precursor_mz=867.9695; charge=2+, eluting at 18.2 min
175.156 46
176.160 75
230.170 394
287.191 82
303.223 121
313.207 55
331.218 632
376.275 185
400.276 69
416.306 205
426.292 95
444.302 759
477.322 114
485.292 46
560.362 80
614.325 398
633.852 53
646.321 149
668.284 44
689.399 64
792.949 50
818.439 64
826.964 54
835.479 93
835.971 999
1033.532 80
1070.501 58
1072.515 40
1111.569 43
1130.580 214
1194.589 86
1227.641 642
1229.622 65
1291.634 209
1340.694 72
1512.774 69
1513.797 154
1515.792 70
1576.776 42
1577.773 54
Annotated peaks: 376.28 y1, 477.32 y2, 1194.59 y8, 1291.63 y9, 646.32 y9^2, 331.22 b1, 444.30 b2, 1111.57 b8, 560.36 y3-CH4SO, 689.40 y4-CH4SO, 818.44 y5-CH4SO, 1033.53 y7-CH4SO, 1130.58 y8-CH4SO, 1227.64 y9-CH4SO, 614.33 y9-CH4SO^2, 426.29 b2-H2O, 835.48 b6-H2O, 303.22 a1, 416.31 a2, 835.97 parent-CH4SO^2, 668.28 PPSQEE internal, 230.17 cleaved tag
First choice: (tmt)-TLPPSQEEM(ox)TK(tmt) (near certain, 99%)
PTMs: a TMT 6/10/11-plex tag on the N-terminus, oxidation on M9 and a TMT 6/10/11-plex tag on K11
Elemental formula: C69[13C]8H129N15[15N]2O25S
Calculated mass: 1733.9275 Da
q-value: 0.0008
Species: Homo sapiens
Observed mass: 1733.924 Da

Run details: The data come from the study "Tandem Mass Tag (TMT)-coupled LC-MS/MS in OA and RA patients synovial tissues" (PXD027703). The material is from Homo sapiens. The sample: run type: fraction series; material: synovial tissue; mixed groups: rheumatoid arthritis pools and osteoarthritis pools; extract: high pH reversed-phase peptide fraction. Digestion was done with trypsin. Precursors were fragmented using HCD; instrument: Q Exactive.